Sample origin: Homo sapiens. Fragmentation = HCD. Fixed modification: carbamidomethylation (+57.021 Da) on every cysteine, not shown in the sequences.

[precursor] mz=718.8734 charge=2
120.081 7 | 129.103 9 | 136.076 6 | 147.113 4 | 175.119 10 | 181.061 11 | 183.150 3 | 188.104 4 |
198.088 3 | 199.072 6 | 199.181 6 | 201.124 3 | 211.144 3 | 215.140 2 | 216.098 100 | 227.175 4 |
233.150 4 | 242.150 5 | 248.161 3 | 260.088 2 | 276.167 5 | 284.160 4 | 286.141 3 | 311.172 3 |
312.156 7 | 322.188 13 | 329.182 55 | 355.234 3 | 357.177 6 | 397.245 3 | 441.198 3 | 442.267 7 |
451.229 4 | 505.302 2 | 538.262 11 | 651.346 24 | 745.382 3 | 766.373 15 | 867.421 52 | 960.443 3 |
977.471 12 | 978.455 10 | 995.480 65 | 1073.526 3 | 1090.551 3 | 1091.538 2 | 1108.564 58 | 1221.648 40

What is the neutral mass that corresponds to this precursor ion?
Applying (m/z − 1.00728) × 2 yields 1435.732 Da.

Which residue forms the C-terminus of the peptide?
It is arginine (R).

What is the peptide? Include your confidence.
SQLLQTDLSEFR (99%)

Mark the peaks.
y1 at 175.119, y2 at 322.188, y3 at 451.229, y4 at 538.262, y5 at 651.346, y6 at 766.373, y7 at 867.421, y8 at 995.480, y9 at 1108.564, y10 at 1221.648, b2 at 216.098, b3 at 329.182, b4 at 442.267, y8-H2O at 977.471, y8-NH3 at 978.455, y9-H2O at 1090.551, y9-NH3 at 1091.538, b2-H2O at 198.088, b2-NH3 at 199.072, b3-H2O at 311.172, b3-NH3 at 312.156, a2 at 188.104, internal LL-CO at 199.181, internal LS at 201.124, internal LL at 227.175, internal QL at 242.150, internal QLL at 355.234, immonium F at 120.081

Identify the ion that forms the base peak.
Identity of m/z 216.098: b2 - the first 2 residues (SQ), charge 1+.

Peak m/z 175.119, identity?
Peak m/z 175.119 -> y1: the last residue (R), charge 1+.

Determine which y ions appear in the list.
y1, y2, y3, y4, y5, y6, y7, y8, y9 and y10.

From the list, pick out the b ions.
b2, b3 and b4.